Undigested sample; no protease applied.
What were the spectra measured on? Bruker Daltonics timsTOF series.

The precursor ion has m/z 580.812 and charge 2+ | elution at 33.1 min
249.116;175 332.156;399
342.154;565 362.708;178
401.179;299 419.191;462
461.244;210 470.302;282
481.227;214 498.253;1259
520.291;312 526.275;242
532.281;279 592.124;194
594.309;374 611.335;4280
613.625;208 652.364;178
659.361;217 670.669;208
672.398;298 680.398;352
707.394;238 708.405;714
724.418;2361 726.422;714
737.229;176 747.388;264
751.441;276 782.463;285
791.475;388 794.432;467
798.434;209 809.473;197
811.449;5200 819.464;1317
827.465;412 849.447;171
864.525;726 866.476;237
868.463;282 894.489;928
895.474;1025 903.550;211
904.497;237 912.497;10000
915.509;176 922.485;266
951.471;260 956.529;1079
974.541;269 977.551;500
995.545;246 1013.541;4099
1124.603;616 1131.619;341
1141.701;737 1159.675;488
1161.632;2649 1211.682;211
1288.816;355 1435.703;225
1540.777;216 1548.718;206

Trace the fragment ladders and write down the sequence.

The uncharged mass of the precursor at m/z 580.812 (2+) is 1159.609 Da.

y fragments, read from the C-terminus, starting with one water and one proton (19.018):
y2 342.154: +323.136 = a gap that could be H + W
y3 498.253: +156.099 = R
y4 611.335: +113.082 = L/I
y5 724.418: +113.083 = L/I
y6 811.449: +87.031 = S
y7 912.497: +101.048 = T
y8 1013.541: +101.044 = T
MH+ exceeds the last y ion by 147.08, corresponding to F

b series, reading in from the N-terminus, initial value a proton (1.007):
b 819.464: +818.457 = a gap, not read here
b 956.529: +137.065 = H
From the final b ion to the full peptide (MH+, water subtracted): 186.08 = W

matched_peptide = FTTSILRHW; calculated_mass = 1159.614 Da. The mass differences alone cannot distinguish L from I.

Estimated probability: 99%
Marked peaks:
- y2 +HW, 342.154
- y3 +R, 498.253
- y4 +L, 611.335
- y5 +I, 724.418
- y6 +S, 811.449
- y7 +T, 912.497
- y8 +T, 1013.541
- b7, 819.464
- b8 +H, 956.529
- y3-NH3, 481.227
- y4-NH3, 594.309
- y5-NH3, 707.394
- y7-H2O, 894.489
- y7-NH3, 895.474
- b3-H2O, 332.156
- b4-H2O, 419.191
- a7, 791.475
- int SILR, 470.302